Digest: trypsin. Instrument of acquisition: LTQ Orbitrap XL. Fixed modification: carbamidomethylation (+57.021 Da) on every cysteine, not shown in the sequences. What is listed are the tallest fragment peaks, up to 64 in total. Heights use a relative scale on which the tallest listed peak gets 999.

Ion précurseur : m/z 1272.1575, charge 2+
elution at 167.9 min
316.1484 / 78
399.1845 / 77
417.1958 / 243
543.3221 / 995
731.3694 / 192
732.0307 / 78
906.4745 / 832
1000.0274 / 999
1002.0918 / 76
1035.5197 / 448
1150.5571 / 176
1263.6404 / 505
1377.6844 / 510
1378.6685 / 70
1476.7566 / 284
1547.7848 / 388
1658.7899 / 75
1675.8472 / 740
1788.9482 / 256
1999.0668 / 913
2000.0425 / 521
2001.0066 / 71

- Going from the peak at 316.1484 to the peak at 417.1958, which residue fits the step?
  The distance between the peaks is 101.0474, which fits the residue mass of threonine (T), 101.0477.

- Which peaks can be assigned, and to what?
  316.1484 = b3, 399.1845 = b4-18, 417.1958 = b4, 543.3221 = y5, 906.4745 = y8, 1000.0274 = y18^2, 1035.5197 = y9, 1150.5571 = y10, 1263.6404 = y11, 1377.6844 = y12, 1476.7566 = y13, 1547.7848 = y14, 1658.7899 = y15-17, 1675.8472 = y15, 1788.9482 = y16, 1999.0668 = y18, 2001.0066 = b18

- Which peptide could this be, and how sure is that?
  TDVTQPLIQAVNLDEPEHPALSR, 99%

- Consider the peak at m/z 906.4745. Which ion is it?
  The m/z 906.4745 peak is y8, meaning the last 8 residues (PEHPALSR), charge 1+.

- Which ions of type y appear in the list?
  y5, y8, y9, y10, y11, y12, y13, y14, y15, y16 and y18.

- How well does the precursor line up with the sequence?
  The m/z calculates to 1272.1586, so the error is -0.9 ppm.

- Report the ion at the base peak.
  At m/z 1000.0274 the ion is y18^2, which denotes the last 18 residues (PLIQAVNLDEPEHPALSR), charge 2+.